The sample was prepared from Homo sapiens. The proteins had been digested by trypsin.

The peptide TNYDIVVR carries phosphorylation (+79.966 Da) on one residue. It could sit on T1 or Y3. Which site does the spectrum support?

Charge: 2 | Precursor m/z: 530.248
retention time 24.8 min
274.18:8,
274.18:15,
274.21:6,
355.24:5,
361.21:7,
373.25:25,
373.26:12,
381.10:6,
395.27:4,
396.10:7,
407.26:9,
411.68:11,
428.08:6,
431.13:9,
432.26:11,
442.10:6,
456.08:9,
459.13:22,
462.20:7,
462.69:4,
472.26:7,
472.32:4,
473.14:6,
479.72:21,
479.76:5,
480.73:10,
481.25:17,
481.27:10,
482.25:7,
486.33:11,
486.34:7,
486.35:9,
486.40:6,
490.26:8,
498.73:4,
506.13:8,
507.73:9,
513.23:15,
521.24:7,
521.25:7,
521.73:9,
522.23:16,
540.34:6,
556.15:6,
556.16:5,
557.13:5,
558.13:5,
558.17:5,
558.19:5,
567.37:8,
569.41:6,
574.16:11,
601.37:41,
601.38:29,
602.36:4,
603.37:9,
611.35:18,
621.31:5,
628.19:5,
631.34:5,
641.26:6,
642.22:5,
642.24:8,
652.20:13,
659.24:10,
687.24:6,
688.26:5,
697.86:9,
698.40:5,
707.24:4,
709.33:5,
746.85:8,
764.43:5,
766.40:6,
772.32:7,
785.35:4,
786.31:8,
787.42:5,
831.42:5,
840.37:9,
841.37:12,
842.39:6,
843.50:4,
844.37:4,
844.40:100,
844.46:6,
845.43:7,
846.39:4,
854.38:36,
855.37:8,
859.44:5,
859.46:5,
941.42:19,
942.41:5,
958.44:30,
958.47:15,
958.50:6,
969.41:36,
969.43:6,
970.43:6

When tested against y(7)(2+) at 479.72, y(6) at 844.40 and y(7) at 958.44, the placement at Y3 holds and the placement at T1 does not. It sits on Y3: TNY[Phospho]DIVVR.

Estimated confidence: 0.99
Assignments:
m/z 844.40: y(6)
m/z 601.37: y(5)
m/z 958.44: y(7)
m/z 459.13: b(3)
m/z 479.72: y(7)(2+)
m/z 941.42: y(7)-17
m/z 481.25: prec-98(2+)
m/z 274.18: y(2)
m/z 373.26: y(3)
m/z 574.16: b(4)
m/z 659.24: a(5)
m/z 521.73: prec-17(2+)
m/z 431.13: a(3)
m/z 786.31: b(6)
m/z 486.34: y(4)
m/z 521.24: prec-18(2+)
m/z 442.10: b(3)-17
m/z 556.15: b(4)-18
m/z 687.24: b(5)
m/z 355.24: y(3)-18
m/z 557.13: b(4)-17